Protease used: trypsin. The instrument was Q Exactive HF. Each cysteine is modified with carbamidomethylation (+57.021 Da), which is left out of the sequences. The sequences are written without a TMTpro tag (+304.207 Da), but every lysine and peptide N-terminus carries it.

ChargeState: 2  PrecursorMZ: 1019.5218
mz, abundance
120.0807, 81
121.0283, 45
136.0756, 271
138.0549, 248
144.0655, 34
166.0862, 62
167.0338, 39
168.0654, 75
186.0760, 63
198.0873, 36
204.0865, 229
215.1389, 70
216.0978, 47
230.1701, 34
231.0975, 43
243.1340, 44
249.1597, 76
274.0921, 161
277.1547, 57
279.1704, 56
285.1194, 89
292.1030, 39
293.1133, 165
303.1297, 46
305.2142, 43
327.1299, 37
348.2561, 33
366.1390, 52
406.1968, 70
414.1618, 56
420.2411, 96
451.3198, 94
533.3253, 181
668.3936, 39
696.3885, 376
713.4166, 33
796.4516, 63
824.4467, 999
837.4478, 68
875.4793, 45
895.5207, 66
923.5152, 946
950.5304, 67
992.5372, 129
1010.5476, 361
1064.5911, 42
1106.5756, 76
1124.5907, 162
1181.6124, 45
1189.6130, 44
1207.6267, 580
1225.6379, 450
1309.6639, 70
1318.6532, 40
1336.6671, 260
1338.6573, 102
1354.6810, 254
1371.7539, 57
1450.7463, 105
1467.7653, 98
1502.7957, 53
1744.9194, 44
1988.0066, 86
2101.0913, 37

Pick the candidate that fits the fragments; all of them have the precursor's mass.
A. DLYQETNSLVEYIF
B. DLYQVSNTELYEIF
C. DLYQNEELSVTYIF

The peptide is DLYQVSNTELYEIF (B). In terms of matched b and y ions, the counts are 7 for A, 12 for B and 7 for C.

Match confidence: 99%
Matched peaks:
- 120.08: imm(F)
- 136.08: imm(Y)
- 166.09: y1
- 198.09: internal NT-H2O
- 215.14: internal EL-CO
- 216.10: internal NT
- 231.10: internal TE
- 243.13: internal EL
- 249.16: internal LY-CO
- 277.15: internal LY
- 279.17: y2
- 285.12: internal SNT-H2O
- 293.11: internal YE
- 303.13: internal SNT
- 305.21: whole tag
- 406.20: internal ELY
- 420.24: b1
- 533.33: b2
- 668.39: a3
- 696.39: b3
- 796.45: a4
- 824.45: b4
- 895.52: a5
- 923.52: b5
- 992.54: b6-H2O
- 1010.55: b6
- 1106.58: b7-H2O
- 1124.59: b7
- 1207.63: b8-H2O
- 1225.64: b8
- 1336.67: b9-H2O
- 1354.68: b9
- 1450.75: b10-NH3
- 1467.77: b10